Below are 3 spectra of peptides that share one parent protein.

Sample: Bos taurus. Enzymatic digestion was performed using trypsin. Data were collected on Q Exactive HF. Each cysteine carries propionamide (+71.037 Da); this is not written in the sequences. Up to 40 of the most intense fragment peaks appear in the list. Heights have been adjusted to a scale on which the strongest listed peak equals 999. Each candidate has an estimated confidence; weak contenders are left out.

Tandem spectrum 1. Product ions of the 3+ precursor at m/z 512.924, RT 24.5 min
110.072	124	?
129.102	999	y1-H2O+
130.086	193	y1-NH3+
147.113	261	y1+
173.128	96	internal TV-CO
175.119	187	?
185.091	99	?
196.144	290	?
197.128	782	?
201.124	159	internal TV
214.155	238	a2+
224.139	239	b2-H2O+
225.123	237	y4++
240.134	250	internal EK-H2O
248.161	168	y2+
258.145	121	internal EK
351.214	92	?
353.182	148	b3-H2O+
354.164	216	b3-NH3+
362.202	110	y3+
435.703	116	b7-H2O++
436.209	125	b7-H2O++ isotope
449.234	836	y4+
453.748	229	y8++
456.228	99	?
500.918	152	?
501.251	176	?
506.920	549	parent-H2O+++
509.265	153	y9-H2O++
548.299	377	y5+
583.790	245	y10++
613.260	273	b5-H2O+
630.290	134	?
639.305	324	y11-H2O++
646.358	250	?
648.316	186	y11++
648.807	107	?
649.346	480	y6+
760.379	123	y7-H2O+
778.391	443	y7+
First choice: QLEMEKETVSNTK (confidence 0.99)

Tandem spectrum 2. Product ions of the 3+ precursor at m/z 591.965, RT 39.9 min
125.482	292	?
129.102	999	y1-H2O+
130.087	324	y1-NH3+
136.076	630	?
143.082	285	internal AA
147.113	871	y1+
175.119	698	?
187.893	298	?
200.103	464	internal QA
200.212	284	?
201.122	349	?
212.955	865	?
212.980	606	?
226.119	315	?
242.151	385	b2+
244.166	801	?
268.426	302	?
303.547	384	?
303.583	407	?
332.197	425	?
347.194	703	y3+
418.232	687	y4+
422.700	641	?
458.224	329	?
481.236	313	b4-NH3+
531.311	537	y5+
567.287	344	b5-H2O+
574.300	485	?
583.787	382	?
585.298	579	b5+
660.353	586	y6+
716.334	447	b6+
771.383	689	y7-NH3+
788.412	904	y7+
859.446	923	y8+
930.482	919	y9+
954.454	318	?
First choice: LQQQSMQAAQELAAEK (confidence 0.99)

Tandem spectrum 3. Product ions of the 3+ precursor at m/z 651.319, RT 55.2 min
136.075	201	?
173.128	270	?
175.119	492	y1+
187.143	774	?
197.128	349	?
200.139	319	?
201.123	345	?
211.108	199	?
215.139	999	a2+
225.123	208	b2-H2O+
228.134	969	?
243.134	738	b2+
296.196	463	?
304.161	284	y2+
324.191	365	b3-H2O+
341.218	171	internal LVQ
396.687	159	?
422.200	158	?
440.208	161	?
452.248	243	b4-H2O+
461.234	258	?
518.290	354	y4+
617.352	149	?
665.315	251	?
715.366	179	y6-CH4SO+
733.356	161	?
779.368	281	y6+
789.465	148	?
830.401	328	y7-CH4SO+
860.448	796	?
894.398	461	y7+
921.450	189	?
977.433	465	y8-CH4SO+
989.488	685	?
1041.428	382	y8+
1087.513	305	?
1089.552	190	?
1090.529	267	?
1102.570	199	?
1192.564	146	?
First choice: ELVQVQTLM[Oxidation]DNM[Oxidation]TLER (confidence 0.99)

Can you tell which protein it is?
Early endosome antigen 1 (EEA1, A0AAA9T7M1).

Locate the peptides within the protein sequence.
ELVQVQTLMDNMTLER (284-299), QLEMEKETVSNTK (828-840), LQQQSMQAAQELAAEK (1051-1066).

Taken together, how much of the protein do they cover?
The sequence coverage is 45 of 1466 residues, equal to 3%.